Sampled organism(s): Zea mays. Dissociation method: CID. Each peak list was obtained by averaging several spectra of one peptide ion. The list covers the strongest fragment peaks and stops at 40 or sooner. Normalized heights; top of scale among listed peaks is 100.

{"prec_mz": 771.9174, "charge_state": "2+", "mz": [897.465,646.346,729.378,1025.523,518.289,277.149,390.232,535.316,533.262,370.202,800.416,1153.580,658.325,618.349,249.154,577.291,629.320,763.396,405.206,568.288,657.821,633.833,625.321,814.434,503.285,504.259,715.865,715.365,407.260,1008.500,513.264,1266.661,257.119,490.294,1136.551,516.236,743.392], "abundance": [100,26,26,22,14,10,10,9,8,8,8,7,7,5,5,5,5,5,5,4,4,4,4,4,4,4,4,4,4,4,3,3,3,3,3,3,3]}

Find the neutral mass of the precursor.
It is 1541.820 Da, since (m/z − 1.00728) × 2 gives that value.

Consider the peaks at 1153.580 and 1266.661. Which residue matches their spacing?
The spacing comes out at 113.081. That corresponds to leucine or isoleucine (L/I), residue mass 113.084.

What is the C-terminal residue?
R, that is, arginine.

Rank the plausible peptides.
{"IYLQQPAPESQLR": 0.99}

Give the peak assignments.
503.29 y4+, 729.38 y6+, 800.42 y7+, 897.47 y8+, 1025.52 y9+, 513.26 y9++, 1153.58 y10+, 577.29 y10++, 1266.66 y11+, 633.83 y11++, 715.37 y12++, 277.15 b2+, 390.23 b3+, 518.29 b4+, 646.35 b5+, 743.39 b6+, 814.43 b7+, 1008.50 y9-NH3+, 504.26 y9-H2O++, 1136.55 y10-NH3+, 568.29 y10-H2O++, 625.32 y11-NH3++, 629.32 b5-NH3+, 249.15 a2+, 490.29 a4+, 618.35 a5+, 763.40 p-NH3++, 257.12 int. QQ, 370.20 int. LQQ, 405.21 int. YLQ, 533.26 int. YLQQ, 715.87 y12++ 13C

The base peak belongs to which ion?
m/z 897.465 represents y8+, namely the last 8 residues (PAPESQLR), charge 1+.

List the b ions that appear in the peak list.
b2, b3, b4, b5, b6 and b7.